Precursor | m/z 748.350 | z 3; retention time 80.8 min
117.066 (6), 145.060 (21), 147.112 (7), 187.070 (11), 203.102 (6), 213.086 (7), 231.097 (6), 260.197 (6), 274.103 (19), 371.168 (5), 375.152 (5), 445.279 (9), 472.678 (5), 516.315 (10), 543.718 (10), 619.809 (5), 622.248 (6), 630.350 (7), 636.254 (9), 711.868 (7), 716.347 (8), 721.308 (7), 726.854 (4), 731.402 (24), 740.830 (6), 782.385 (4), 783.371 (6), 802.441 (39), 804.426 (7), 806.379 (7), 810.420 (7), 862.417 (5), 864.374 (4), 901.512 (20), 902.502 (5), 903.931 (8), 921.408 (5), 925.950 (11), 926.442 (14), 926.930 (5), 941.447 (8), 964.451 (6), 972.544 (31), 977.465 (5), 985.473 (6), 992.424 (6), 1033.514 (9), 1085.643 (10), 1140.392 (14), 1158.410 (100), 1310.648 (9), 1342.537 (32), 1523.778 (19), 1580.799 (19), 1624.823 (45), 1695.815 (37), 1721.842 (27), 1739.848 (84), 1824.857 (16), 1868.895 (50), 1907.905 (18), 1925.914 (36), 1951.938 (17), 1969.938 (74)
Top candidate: SGETEDTTIADIAVATNAGQIK and a calcium ion in place of two protons (+37.947 Da), position not fixed by the fragments, probable, 90%
Source protein: Enolase (eno, O69174); Species: Staphylococcus aureus; Observed mass: 2242.028 Da
Fragment ions: 1158.410 = b11 | 1739.848 = y17 | 1969.938 = y19 | 1868.895 = y18 | 1624.823 = y16 | 802.441 = y8 | 1342.537 = b13 | 972.544 = y10 | 1721.842 = y17-H2O | 731.402 = y7 | 145.060 = b2 | 901.512 = y9 | 274.103 = b3 | 1523.778 = y15 | 1951.938 = y19-H2O | 926.442 = y18-NH3++ | 1140.392 = b11-H2O | 925.950 = y18-H2O++ | 187.070 = GE internal | 516.315 = y5 | 1085.643 = y11 | 445.279 = y4 | 213.086 = ET-H2O internal | 630.350 = y6 | 711.868 = y14++ | 147.112 = y1 | 985.473 = y19++ | 117.066 = a2 | 231.097 = ET internal | 203.102 = TT internal | 260.197 = y2 | 371.168 = NAGQ internal | 375.152 = b4 | 619.809 = y12++

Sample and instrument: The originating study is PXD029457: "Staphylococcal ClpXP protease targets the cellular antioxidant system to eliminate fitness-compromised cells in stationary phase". Source species: Staphylococcus aureus. Digestion of the proteins employed trypsin. Acquired on Orbitrap Fusion Lumos.